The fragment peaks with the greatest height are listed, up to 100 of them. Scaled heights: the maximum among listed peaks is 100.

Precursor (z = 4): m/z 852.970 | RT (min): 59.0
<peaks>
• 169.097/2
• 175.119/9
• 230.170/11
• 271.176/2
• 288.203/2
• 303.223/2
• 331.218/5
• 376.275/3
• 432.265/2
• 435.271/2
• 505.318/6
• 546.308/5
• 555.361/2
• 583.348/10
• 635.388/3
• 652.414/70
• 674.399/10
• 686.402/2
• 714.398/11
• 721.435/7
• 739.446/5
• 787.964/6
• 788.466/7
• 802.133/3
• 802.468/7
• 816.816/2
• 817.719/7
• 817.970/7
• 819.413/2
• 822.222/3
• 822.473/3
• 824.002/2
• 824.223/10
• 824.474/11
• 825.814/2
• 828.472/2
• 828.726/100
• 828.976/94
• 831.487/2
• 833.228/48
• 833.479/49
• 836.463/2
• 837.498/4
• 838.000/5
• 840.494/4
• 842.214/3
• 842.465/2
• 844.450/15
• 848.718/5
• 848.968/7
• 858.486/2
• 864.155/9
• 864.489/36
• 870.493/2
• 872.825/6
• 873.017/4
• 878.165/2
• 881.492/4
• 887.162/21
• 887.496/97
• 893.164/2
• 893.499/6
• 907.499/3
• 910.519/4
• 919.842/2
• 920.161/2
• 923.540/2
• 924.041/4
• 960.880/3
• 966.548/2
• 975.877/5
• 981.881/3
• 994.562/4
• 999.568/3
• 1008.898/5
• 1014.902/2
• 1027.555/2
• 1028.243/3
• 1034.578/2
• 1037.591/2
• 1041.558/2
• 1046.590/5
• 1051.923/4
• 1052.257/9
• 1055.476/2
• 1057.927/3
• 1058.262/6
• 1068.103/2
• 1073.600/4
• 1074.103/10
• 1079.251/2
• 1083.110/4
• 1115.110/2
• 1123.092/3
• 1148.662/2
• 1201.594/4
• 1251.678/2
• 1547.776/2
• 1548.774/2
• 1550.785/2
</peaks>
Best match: [+229.1629]-TTGGPAPVVRPAIAGVATTTSLRADS[+79.9663]PPAVIR, probability 98%
Modifications: a TMT 6/10/11-plex tag on the N-terminus and phosphorylation on S26; Formula: C143[13C]4H252N42[15N]O47P; Calculated monoisotopic mass: 3407.8493 Da; Backbone bonds with an ion: 18 of 31; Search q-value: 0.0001; From protein: Nascent polypeptide-associated complex subunit alpha, muscle-specific form (Naca, P70670); Taxon: Mus musculus; Precursor neutral mass: 3407.851 Da
Explained peaks: 652.414 (y6); 230.170 (whole tag); 714.398 (b6); 583.348 (b10++); 1074.103 (y22-H3PO4++ iso1); 175.119 (y1); 864.155 (b25+++); 848.968 (prec-NH3++++ iso1); 721.435 (y7-H3PO4); 788.466 (b15++ iso1); 802.468 (b23+++ iso1); 787.964 (b15++); 546.308 (b4); 838.000 (b16++ iso1); 331.218 (b1); 848.718 (prec-NH3++++); 837.498 (b16++); 1073.600 (y22-H3PO4++); 910.519 (b8); 924.041 (b18++ iso1); 873.017 (b17++); 635.388 (y6-NH3); 907.499 (y9-H3PO4); 802.133 (b23+++); 686.402 (a6); 303.223 (a1); 271.176 (y2-NH3); 819.413 (y7); 923.540 (b18++); 1148.662 (b10-NH3); 828.472 (prec-H3PO4++++); 288.203 (y2); 825.814 (b24+++); 555.361 (y5); 432.265 (b2); 836.463 (y8-H3PO4); 1068.103 (b21++)

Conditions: This sample is of Mus musculus origin. Protease for the digest: trypsin. For these measurements the instrument was Orbitrap Fusion Lumos.